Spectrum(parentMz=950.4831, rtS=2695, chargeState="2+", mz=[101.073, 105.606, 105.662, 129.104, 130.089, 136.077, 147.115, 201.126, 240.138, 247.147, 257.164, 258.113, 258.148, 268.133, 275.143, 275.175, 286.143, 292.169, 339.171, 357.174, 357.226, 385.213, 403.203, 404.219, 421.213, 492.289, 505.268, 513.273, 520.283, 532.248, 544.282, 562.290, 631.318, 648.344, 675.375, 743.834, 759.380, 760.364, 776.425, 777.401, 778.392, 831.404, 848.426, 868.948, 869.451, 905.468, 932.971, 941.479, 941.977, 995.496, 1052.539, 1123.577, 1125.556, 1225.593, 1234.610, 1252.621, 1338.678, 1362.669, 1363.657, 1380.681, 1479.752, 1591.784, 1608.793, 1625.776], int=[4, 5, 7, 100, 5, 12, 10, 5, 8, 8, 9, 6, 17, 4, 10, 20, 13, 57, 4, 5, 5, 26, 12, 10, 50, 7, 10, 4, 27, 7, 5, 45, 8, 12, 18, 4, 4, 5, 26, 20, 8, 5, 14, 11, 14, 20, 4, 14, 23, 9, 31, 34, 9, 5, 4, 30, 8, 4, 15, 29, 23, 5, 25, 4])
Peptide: YKEVQEAFETLGTEQK
Confidence: 99%
Theoretical neutral mass: 1898.9262 Da
Error: +13.4 ppm
Cleavages seen: 15 of 15
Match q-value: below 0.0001
Fragment matches: {"101.073": "imm Q", "129.104": "y1-18", "130.089": "y1-17", "136.077": "imm Y", "147.115": "y1", "257.164": "y2-18", "258.113": "QE internal", "258.148": "y2-17", "275.143": "b2-17", "275.175": "y2", "292.169": "b2", "403.203": "b3-18", "404.219": "y3", "421.213": "b3", "492.289": "a4", "505.268": "y4", "520.283": "b4", "544.282": "y5-18", "562.290": "y5", "631.318": "b5-17", "648.344": "b5", "675.375": "y6", "759.380": "b6-18", "760.364": "b6-17", "776.425": "y7", "831.404": "b7-17", "848.426": "b7", "868.948": "y15^2", "869.451": "y15^2+i", "905.468": "y8", "941.479": "p-18^2", "941.977": "p-17^2", "995.496": "b8", "1052.539": "y9", "1123.577": "y10", "1225.593": "b10", "1234.610": "y11-18", "1252.621": "y11", "1338.678": "b11", "1362.669": "y12-18", "1363.657": "y12-17", "1380.681": "y12", "1479.752": "y13", "1608.793": "y14", "1625.776": "b14"}

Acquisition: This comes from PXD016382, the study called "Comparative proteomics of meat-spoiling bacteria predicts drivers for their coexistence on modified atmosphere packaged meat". Proteins were proteolysed with trypsin. Note that the data were acquired on Q Exactive HF-X with HCD fragmentation.